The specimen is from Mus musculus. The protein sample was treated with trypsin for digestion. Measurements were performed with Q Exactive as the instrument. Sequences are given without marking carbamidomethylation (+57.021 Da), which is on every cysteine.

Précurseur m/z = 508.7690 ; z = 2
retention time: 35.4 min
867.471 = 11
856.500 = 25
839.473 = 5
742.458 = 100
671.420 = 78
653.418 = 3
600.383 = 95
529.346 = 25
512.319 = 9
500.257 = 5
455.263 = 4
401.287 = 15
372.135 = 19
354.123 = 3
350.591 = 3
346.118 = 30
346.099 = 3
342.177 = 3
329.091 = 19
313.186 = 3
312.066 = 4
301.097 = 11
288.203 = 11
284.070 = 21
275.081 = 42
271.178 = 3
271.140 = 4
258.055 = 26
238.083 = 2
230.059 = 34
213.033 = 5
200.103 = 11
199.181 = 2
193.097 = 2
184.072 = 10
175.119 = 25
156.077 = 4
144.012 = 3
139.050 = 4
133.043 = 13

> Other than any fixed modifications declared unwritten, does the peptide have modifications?
No reportable modification.

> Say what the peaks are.
y1 +R 175.119
y2 +I 288.203
y3 +L 401.287
y4 +Q 529.346
y5 +A 600.383
y6 +A 671.420
y7 +A 742.458
y8 +N 856.500
b2 +CN 275.081
b3 +A 346.118
y2-NH3 271.178
y4-NH3 512.319
y8-NH3 839.473
b2-NH3 258.055
b3-NH3 329.091
a1 133.043
prec-NH3 2+ 500.257
int(AQ) 200.103
int(AAQ) 271.140
int(AQL) 313.186
int(AAAQ) 342.177

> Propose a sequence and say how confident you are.
#1 CNAAAQLIR, 99%